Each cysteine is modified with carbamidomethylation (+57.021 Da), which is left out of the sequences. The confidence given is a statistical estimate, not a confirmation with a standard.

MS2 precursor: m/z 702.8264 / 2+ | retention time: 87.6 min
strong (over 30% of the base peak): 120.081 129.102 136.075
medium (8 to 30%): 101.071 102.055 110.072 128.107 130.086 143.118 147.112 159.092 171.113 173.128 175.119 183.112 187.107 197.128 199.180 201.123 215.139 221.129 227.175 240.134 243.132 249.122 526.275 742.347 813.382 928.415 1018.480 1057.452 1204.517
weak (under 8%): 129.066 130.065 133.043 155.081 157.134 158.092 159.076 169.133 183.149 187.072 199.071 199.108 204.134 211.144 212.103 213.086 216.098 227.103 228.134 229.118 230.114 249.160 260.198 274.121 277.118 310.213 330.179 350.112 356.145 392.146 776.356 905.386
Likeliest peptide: VTFEDATDFFGR, 99%
Calculated mass: 1403.6357 Da; Share of listed intensity explained: 37%; Bonds covered: 7 of 11; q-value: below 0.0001; Taxon: Homo sapiens; Order not fixed by the main ion series: V1-T2, T7-D8, F9-G11
Marked peaks: 120.08 -> Imm-F, 175.12 -> y1, 201.12 -> b2, 173.13 -> a2, 102.06 -> Imm-E, 928.42 -> y8, 813.38 -> y7, 183.11 -> b2-H2O, 526.28 -> y4, 742.35 -> y6, 1057.45 -> y9, 1204.52 -> y10, 158.09 -> y1-NH3, 330.18 -> b3-H2O, 392.15 -> int(FED)

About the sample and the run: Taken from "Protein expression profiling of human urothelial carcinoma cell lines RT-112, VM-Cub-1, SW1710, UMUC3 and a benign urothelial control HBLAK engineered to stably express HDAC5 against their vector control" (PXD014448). The sample is from Homo sapiens. The sample: strain: UM-UC-3; material: cultured cells; genotype: HDAC5 overexpression (lentiviral); health: urothelial carcinoma; medium: DMEM GlutaMAX with 10% fetal calf serum. Proteins were proteolysed with trypsin. Instrument: Q Exactive (fragmentation by HCD).